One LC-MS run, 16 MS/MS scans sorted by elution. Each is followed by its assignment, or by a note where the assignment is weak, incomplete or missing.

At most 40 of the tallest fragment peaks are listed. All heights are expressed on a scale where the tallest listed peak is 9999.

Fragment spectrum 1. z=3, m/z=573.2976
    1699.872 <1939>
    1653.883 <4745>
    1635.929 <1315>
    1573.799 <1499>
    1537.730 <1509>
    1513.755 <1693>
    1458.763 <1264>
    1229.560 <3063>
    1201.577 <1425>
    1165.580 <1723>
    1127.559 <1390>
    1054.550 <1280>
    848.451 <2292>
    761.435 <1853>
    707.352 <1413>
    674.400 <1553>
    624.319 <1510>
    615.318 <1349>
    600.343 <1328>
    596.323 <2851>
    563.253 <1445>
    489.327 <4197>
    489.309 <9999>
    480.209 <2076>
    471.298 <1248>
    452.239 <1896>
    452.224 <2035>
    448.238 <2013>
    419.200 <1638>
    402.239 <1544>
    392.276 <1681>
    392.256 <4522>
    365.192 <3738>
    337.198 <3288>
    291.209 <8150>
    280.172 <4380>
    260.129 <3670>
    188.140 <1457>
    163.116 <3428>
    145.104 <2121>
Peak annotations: y4 = 402.239, y11-H2O = 1165.580
Ranked matches:
- [iTRAQ4plex]-IYNMIFAMTSLGGR, 0.60
Precursor neutral mass: 1716.871 Da

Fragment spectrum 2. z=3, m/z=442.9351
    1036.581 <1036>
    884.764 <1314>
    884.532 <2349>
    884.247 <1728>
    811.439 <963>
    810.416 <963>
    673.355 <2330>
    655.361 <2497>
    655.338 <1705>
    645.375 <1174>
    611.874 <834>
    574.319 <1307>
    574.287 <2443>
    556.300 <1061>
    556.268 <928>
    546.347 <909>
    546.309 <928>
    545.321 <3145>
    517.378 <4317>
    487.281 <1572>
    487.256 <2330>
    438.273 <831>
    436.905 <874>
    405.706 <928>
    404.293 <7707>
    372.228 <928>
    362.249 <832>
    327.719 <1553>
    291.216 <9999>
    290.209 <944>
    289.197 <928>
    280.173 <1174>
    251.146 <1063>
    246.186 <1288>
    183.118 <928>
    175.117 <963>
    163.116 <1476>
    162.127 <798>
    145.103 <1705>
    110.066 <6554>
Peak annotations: internal HL = 251.146, y1 = 291.216, y4^2 = 327.719, b2 = 372.228, y2 = 404.293, b6^2 = 405.706, b3 = 487.256, y3 = 517.378, b4-H2O = 556.268, b4 = 574.287, b5-H2O = 655.338, b5 = 673.355, b6 = 810.416, b8 = 1036.581
Ranked matches:
- [iTRAQ4plex]-QVDSVHLIK[iTRAQ4plex], 0.95
Chemical formula: C54[13C]6H103N15[15N]2O16; Error: -5.7 ppm; Bond coverage: 7 of 8; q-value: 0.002; Precursor neutral mass: 1325.783 Da

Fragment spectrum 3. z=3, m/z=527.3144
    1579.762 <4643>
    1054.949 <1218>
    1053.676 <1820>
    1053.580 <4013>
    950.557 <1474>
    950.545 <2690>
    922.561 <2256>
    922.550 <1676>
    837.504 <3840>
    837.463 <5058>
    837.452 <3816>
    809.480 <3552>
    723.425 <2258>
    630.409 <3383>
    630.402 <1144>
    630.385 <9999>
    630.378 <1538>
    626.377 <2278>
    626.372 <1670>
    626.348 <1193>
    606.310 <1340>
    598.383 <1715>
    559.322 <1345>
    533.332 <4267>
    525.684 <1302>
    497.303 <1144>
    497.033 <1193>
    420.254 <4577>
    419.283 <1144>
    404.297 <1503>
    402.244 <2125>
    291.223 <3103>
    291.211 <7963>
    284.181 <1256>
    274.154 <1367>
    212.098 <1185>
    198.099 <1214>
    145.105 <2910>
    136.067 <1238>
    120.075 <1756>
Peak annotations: y1 = 291.211, y2-H2O = 402.244, y2 = 420.254, y3 = 533.332, b4 = 626.372, y4 = 630.402, b5 = 723.425, b6 = 837.463, a7 = 922.550, b7 = 950.557
Ranked matches:
- [iTRAQ4plex]-RPVEPNLPIEK[iTRAQ4plex], 0.95
Chemical formula: C66[13C]6H122N18[15N]2O19; Error: -7.8 ppm; Bond coverage: 7 of 10; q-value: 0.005; Precursor neutral mass: 1578.921 Da

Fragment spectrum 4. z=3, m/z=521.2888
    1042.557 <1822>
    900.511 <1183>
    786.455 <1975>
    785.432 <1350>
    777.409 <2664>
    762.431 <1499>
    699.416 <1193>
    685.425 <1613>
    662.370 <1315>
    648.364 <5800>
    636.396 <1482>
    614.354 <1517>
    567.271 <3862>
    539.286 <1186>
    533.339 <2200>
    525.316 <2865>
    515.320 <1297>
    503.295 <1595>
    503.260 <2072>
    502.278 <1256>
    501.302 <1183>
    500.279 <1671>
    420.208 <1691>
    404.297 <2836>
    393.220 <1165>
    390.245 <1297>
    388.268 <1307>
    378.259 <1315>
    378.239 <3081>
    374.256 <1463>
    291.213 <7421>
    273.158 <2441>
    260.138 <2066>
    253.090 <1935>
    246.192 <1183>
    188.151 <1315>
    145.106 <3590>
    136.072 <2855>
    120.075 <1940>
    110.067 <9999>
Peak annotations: y1 = 291.213, y5^2 = 393.220, y2 = 404.297, b2 = 420.208, y3 = 533.339, a3 = 539.286, b3 = 567.271, y4 = 648.364, b5 = 777.409, y5 = 785.432
Ranked matches:
- [iTRAQ4plex]-QM[Oxidation]FPLHDELK[iTRAQ4plex], 0.85
Chemical formula: C65[13C]6H112N16[15N]2O19S; Error: +14.8 ppm; Bond coverage: 7 of 9; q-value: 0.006; Organism: Arabidopsis thaliana; Precursor neutral mass: 1560.845 Da

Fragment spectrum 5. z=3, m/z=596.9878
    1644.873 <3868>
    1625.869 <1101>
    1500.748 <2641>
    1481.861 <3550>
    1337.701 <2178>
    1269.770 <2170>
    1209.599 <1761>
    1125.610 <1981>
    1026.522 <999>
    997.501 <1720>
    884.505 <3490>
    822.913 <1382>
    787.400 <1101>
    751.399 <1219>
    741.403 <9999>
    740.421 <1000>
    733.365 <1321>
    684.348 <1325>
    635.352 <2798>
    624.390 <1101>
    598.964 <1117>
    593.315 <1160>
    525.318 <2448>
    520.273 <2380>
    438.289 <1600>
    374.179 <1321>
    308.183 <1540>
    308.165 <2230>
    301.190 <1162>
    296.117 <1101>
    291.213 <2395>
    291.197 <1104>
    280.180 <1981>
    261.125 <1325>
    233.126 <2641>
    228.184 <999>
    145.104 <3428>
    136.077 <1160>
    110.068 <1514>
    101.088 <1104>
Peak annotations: immonium Y = 136.077, a1 = 280.180, y1 = 291.213, y2 = 438.289, y3 = 525.318, y4 = 624.390, y9^2 = 635.352, y10-NH3^2 = 684.348, y11^2 = 741.403, y6 = 884.505
Ranked matches:
- [iTRAQ4plex]-YPDTQRPYVSFK[iTRAQ4plex], 0.95
Chemical formula: C78[13C]6H125N19[15N]2O22; Error: -1.9 ppm; Bond coverage: 7 of 11; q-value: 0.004; Precursor neutral mass: 1787.942 Da

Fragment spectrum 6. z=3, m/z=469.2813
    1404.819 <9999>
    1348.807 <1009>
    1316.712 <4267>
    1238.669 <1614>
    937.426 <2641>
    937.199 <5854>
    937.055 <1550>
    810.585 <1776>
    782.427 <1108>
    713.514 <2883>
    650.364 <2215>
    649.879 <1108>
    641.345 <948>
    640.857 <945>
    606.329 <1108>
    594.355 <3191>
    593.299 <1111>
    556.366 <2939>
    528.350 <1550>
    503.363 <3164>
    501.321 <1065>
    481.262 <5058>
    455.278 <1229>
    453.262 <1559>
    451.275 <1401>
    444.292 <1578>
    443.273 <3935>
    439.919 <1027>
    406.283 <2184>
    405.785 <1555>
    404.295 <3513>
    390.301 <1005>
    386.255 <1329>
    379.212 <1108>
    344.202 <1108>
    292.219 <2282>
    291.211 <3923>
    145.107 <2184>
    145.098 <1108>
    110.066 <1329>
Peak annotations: nothing assigned
Ranked matches: none found
Precursor neutral mass: 1404.822 Da

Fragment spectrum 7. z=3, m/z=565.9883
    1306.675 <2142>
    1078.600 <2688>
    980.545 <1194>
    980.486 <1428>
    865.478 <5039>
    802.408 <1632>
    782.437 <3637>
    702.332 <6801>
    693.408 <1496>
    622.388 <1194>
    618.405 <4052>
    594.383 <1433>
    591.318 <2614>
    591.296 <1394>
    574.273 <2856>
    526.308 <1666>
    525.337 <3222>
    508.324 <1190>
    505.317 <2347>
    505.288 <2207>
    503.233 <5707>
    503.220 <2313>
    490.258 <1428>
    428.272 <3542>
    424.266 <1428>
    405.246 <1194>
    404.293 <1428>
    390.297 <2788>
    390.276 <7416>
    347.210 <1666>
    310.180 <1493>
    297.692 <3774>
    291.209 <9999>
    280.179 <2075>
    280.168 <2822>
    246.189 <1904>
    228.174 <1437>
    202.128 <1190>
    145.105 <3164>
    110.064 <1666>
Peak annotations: nothing assigned
Ranked matches: unknown
Precursor neutral mass: 1694.943 Da

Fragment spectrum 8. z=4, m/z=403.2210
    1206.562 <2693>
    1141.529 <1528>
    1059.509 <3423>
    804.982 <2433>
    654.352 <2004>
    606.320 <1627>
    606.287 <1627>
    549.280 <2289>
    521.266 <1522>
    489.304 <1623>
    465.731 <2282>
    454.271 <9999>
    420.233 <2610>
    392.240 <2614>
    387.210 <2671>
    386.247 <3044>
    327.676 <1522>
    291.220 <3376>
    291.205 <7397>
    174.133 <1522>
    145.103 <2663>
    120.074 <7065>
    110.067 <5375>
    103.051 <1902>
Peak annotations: y1 = 291.220, b4^2 = 327.676, b2 = 386.247, b6^2 = 465.731, a3 = 489.304, b4 = 654.352, b7 = 1059.509, b8 = 1206.562
Ranked matches:
- [iTRAQ4plex]-IQMHFEEM[Oxidation]LK[iTRAQ4plex], 0.30
Precursor neutral mass: 1608.855 Da

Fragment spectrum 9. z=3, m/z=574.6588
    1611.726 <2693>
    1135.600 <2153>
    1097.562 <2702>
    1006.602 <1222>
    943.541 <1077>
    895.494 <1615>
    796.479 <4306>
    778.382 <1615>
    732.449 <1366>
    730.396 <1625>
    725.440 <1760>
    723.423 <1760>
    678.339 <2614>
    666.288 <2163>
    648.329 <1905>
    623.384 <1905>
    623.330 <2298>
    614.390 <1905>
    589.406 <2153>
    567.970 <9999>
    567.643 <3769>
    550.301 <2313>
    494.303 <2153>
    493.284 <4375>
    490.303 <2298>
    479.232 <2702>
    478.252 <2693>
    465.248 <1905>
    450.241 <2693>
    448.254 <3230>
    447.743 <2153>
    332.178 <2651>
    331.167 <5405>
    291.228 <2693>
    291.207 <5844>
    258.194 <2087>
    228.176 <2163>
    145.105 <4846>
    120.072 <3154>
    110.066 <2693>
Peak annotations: nothing assigned
Ranked matches: no confident match
Precursor neutral mass: 1720.955 Da

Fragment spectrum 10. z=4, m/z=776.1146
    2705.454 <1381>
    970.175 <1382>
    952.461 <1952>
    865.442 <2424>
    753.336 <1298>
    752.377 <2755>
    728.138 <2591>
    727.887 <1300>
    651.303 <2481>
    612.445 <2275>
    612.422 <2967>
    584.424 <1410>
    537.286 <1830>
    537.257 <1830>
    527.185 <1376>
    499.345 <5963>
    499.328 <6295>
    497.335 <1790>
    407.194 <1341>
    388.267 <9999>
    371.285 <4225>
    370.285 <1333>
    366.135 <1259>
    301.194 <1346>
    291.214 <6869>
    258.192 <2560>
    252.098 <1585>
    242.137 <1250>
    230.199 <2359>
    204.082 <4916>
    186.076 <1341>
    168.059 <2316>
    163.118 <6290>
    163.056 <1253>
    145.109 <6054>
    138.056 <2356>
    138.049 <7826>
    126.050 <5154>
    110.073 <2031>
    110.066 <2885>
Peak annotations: nothing assigned
Ranked matches: no reliable match
Precursor neutral mass: 3100.429 Da

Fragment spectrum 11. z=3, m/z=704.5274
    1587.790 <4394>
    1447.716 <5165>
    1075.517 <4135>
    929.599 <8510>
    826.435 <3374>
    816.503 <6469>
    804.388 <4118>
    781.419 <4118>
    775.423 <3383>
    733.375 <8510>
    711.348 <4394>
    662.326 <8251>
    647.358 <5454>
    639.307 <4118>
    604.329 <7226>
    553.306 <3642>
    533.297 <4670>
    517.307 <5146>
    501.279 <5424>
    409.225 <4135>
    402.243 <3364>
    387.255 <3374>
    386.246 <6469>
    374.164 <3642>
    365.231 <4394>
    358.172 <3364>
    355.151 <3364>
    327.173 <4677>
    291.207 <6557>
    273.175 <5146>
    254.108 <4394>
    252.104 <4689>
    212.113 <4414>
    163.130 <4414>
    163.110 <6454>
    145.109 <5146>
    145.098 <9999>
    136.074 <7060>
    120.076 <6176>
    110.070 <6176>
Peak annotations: nothing assigned
Ranked matches: no peptide assigned
Precursor neutral mass: 2110.560 Da

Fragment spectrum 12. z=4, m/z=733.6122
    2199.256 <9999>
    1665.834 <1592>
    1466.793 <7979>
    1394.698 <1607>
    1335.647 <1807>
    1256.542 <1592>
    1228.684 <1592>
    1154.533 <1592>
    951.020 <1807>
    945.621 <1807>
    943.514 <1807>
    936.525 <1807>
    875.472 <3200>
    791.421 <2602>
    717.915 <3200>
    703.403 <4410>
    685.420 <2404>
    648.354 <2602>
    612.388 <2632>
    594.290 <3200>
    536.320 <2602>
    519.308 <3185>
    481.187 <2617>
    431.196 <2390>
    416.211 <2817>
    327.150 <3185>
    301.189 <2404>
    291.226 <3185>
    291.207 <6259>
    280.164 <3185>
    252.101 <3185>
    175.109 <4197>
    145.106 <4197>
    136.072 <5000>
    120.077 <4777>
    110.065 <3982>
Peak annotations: nothing assigned
Ranked matches: unknown
Precursor neutral mass: 2930.420 Da

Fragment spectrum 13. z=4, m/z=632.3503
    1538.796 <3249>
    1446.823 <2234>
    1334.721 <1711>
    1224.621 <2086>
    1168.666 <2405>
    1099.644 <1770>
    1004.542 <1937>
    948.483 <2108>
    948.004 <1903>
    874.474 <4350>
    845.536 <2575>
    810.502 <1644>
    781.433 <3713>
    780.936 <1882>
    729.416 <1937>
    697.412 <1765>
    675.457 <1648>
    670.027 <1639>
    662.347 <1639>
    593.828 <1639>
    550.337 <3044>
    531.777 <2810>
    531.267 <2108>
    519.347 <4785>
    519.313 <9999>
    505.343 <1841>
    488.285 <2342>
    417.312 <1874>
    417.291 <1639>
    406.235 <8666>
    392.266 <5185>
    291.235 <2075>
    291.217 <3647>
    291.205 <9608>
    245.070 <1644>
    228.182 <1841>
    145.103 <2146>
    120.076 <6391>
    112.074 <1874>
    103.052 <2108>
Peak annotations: nothing assigned
Ranked matches: unidentified
Precursor neutral mass: 2525.372 Da

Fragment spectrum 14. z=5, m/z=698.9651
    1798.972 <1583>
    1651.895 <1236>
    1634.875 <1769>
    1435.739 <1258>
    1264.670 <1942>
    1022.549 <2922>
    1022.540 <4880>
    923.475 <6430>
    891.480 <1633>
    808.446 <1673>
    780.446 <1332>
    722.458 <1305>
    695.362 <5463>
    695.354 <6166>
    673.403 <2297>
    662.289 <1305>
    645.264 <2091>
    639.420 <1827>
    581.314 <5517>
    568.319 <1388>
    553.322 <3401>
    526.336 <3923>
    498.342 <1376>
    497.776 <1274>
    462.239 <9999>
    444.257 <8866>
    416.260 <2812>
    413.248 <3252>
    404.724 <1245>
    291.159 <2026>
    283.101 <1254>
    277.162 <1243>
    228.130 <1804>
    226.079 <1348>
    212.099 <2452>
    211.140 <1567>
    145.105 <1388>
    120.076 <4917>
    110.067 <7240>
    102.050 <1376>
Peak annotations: nothing assigned
Ranked matches: no reliable match
Precursor neutral mass: 3489.789 Da

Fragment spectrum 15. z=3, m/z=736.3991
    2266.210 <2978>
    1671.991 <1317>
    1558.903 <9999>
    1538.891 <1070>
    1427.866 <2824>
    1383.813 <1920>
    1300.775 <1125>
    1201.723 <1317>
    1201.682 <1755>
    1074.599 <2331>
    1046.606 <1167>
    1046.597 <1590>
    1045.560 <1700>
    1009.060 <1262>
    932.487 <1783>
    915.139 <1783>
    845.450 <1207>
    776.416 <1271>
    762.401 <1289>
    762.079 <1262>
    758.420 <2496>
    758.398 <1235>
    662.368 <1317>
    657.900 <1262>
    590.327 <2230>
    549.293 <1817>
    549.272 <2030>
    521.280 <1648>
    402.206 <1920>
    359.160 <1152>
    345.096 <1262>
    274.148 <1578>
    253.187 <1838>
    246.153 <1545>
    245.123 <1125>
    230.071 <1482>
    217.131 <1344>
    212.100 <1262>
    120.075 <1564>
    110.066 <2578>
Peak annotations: nothing assigned
Ranked matches: no peptide assigned
Precursor neutral mass: 2206.175 Da

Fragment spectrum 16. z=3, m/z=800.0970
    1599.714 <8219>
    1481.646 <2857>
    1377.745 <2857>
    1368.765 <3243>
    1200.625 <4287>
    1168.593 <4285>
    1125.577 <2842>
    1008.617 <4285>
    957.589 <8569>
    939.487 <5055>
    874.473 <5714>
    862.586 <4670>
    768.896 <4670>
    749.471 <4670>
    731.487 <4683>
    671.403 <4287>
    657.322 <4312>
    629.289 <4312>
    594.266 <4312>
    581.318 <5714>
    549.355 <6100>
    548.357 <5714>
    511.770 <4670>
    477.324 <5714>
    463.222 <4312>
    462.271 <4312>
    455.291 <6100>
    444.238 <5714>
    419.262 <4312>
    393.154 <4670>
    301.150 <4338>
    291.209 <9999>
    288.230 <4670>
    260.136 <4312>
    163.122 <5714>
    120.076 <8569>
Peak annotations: nothing assigned
Ranked matches: none found
Precursor neutral mass: 2397.269 Da

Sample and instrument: Sampled organism(s): Arabidopsis thaliana. Sample conditions: material: root; fraction: SCX fraction 48. Proteolysis: trypsin. Measurements were performed with TripleTOF 5600 as the instrument.